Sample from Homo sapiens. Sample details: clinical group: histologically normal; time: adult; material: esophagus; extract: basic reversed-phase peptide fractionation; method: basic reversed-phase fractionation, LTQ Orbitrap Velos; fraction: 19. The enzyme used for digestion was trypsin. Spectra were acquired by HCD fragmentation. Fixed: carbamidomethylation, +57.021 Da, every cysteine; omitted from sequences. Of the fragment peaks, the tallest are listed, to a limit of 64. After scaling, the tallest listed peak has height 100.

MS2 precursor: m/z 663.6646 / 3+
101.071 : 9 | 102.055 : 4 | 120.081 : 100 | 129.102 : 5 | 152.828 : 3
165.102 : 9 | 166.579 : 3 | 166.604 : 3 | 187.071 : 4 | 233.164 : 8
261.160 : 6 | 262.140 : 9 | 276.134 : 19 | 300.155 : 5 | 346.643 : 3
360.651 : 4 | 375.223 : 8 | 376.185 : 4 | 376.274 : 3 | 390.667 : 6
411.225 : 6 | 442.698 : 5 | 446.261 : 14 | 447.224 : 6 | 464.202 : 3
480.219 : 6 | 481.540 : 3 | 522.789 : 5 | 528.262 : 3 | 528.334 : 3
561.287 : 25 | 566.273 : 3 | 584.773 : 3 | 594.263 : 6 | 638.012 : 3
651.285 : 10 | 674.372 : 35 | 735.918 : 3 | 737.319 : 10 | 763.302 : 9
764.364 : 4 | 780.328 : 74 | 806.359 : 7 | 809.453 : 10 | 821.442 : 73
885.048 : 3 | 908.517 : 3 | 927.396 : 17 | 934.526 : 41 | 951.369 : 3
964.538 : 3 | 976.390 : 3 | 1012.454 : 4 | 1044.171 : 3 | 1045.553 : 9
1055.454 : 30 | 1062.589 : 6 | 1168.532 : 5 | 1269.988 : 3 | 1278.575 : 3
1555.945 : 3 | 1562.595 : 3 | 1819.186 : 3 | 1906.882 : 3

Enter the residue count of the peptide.
Length: 17 residues.

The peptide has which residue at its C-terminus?
That is lysine (K).

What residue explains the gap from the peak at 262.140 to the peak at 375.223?
The gap amounts to 113.083; the matching residue is leucine or isoleucine (L/I) at residue mass 113.084.

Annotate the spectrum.
262.140: y2 +DK | 375.223: y3 +L | 446.261: y4 +A | 561.287: y5 +D | 674.372: y6 +L | 821.442: y7 +F | 411.225: y7++ | 934.526: y8 +I | 1062.589: y9 +Q | 480.219: b4 | 594.263: b5 +N | 651.285: b6 +G | 780.328: b7 +E | 390.667: b7++ | 927.396: b8 +F | 464.202: b8++ | 1055.454: b9 +Q | 1168.532: b10 +I | 584.773: b10++ | 1045.553: y9-NH3 | 522.789: y9-H2O++ | 763.302: b7-NH3 | 129.102: a1 | 566.273: a5 | 187.071: int(GE) | 233.164: int(IF-CO) | 261.160: int(IF) | 276.134: int(FQ) | 300.155: int(LDA) | 376.185: int(FLD) | 447.224: int(FLDA) | 101.071: immonium Q | 102.055: immonium E | 120.081: immonium F

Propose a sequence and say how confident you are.
(carb)-IGHENGEFQIFLDALDK - very high